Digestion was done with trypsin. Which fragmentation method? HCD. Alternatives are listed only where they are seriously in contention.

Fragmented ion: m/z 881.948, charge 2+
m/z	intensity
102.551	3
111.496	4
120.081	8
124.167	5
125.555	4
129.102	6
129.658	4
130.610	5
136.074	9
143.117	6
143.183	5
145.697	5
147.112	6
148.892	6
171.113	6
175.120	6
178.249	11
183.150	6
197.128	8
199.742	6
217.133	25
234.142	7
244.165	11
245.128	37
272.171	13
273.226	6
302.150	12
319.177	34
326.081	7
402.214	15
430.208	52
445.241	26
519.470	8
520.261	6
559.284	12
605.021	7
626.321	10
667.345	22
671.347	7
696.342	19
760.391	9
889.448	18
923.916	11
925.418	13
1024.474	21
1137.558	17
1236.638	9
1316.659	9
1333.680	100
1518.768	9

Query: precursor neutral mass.
Subtract 1.00728 from the m/z and multiply the result by 2: 1761.881 Da.

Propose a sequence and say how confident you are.
PFGQPVIVNDHNPNSK
How sure: 99%

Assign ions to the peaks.
immonium F at 120.081, y1-H2O at 129.102, y1 at 147.112, int. PV at 197.128, a2 at 217.133, y2 at 234.142, b2 at 245.128, b3 at 302.150, a4 at 402.214, b4 at 430.208, y4 at 445.241, y5 at 559.284, b6 at 626.321, y12²⁺ at 667.345, y6 at 696.342, y8 at 925.418, y9 at 1024.474, y10 at 1137.558, y11 at 1236.638, y12-NH3 at 1316.659, y12 at 1333.680, y14 at 1518.768

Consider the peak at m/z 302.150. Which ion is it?
It is b3 at m/z 302.150: the first 3 residues (PFG), charge 1+.

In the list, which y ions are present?
y1, y2, y4, y5, y6, y8, y9, y10, y11, y12 and y14.